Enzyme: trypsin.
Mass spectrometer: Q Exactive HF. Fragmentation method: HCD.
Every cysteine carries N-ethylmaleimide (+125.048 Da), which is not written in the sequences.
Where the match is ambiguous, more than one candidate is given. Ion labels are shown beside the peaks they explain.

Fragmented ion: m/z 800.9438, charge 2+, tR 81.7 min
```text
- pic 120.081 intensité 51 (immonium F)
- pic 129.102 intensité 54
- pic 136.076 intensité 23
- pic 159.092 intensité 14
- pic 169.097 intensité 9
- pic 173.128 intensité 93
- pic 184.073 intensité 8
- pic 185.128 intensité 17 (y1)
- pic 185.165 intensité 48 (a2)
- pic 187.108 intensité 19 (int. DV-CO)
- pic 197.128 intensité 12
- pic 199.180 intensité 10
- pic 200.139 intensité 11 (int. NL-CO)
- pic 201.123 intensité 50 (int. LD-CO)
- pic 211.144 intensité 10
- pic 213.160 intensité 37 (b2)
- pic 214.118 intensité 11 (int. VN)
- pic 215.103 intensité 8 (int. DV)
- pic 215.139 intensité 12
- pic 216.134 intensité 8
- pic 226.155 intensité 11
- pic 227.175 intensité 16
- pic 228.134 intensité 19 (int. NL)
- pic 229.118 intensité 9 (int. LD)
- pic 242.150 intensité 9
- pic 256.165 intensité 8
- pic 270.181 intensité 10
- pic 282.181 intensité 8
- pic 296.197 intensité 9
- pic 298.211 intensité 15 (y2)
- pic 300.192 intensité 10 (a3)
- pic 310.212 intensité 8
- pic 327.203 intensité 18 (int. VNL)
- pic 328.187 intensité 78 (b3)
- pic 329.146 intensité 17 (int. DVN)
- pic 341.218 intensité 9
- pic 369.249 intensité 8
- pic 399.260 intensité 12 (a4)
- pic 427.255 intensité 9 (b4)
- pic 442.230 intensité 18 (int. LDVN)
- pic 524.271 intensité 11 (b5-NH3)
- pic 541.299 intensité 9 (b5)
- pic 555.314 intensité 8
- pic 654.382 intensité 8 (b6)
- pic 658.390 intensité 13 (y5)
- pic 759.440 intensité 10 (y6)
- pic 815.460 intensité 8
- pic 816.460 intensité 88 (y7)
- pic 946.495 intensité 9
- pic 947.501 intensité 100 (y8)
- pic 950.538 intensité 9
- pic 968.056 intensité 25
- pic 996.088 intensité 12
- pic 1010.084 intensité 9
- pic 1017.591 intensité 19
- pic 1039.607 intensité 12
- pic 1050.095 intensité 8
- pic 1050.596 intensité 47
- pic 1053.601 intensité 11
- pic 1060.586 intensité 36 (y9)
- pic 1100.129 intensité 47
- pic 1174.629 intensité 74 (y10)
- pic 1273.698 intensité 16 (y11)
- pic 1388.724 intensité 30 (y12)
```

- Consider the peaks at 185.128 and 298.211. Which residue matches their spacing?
  The interval measures 113.083 and matches leucine or isoleucine (L/I), residue mass 113.084.

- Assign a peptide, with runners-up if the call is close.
  VLDVNLMGTFNVIR(+10.01) 0.99

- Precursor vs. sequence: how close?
  Computed m/z 800.9414, giving +3.0 ppm error.